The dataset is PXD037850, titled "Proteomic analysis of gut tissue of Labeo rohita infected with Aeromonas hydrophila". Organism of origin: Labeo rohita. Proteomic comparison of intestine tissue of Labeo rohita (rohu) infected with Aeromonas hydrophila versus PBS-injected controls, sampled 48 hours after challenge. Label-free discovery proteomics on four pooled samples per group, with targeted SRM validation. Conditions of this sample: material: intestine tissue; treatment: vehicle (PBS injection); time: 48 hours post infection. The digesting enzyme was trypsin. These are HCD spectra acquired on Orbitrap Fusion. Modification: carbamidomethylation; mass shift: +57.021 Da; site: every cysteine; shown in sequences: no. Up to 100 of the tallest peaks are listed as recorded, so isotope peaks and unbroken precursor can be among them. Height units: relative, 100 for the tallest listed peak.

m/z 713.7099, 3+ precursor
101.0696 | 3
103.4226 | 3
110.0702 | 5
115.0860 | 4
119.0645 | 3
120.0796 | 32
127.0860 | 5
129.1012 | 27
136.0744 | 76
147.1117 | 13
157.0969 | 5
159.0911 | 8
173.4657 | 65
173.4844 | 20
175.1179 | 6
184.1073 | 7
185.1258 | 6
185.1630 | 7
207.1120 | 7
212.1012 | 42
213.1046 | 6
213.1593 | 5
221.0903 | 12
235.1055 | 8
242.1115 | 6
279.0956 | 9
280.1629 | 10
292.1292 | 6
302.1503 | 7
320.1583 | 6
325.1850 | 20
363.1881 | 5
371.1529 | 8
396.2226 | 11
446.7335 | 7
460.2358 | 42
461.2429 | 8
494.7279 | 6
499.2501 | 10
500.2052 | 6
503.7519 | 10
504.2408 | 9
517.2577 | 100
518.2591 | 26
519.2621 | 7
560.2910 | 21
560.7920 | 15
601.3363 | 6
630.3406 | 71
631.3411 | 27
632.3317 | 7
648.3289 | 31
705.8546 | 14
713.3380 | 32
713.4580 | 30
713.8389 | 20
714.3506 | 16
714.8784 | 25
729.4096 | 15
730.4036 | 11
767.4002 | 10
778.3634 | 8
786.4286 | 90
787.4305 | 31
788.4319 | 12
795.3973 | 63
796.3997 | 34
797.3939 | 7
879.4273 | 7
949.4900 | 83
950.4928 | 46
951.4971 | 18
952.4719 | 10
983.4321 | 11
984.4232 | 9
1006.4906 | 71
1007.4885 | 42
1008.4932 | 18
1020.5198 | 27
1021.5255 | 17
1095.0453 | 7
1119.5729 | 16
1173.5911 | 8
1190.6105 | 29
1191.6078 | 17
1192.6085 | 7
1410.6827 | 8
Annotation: 147.1117 y1+, 363.1881 y3+, 460.2358 y4+, 517.2577 y5+, 630.3406 y6+, 729.4096 y7+, 786.4286 y8+, 949.4900 y9+, 1020.5198 y10+, 648.3289 b5+, 795.3973 b6+, 1006.4906 b8+, 503.7519 b8++, 1119.5729 b9+, 560.2910 b9++, 1190.6105 b10+, 1410.6827 b12+, 705.8546 b12++, 129.1012 y1-H2O+, 499.2501 y5-H2O+, 778.3634 b6-NH3+, 1173.5911 b10-NH3+, 767.4002 a6+, 157.0969 int. GV, 184.1073 int. PN-CO, 185.1258 int. LA, 185.1630 int. VL-CO, 207.1120 int. AY-CO, 212.1012 int. PN, 213.1593 int. VL, 221.0903 int. YG, 235.1055 int. AY, 242.1115 int. GPS, 279.0956 int. YD, 292.1292 int. AYG, 320.1583 int. YGV, 325.1850 int. PNL, 371.1529 int. GPSE, 396.2226 int. PNLA, 504.2408 int. DQLF, 101.0696 immonium Q, 120.0796 immonium F, 136.0744 immonium Y, 213.1046 int. PN 13C, 461.2429 y4+ 13C, 518.2591 y5+ 13C, 519.2621 y5+ 13C2, 560.7920 b9++ 13C, 631.3411 y6+ 13C, 787.4305 y8+ 13C, 788.4319 y8+ 13C2, 796.3997 b6+ 13C, 950.4928 y9+ 13C, 951.4971 y9+ 13C2, 1007.4885 b8+ 13C, 1008.4932 b8+ 13C2, 1021.5255 y10+ 13C, 1191.6078 b10+ 13C, 1192.6085 b10+ 13C2
Proposed peptides:
* KYDQLFPNLAYGVLGPSEK - 99%
Mods: none; Elemental formula: C100H151N23O29; Calculated monoisotopic mass: 2138.1048 Da; Explained intensity: 80%; Backbone bonds with an ion: 12 of 18; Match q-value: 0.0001; Neutral mass: 2138.108 Da; Stretches of unproven order: K1-L5, P7-N8, S17-E18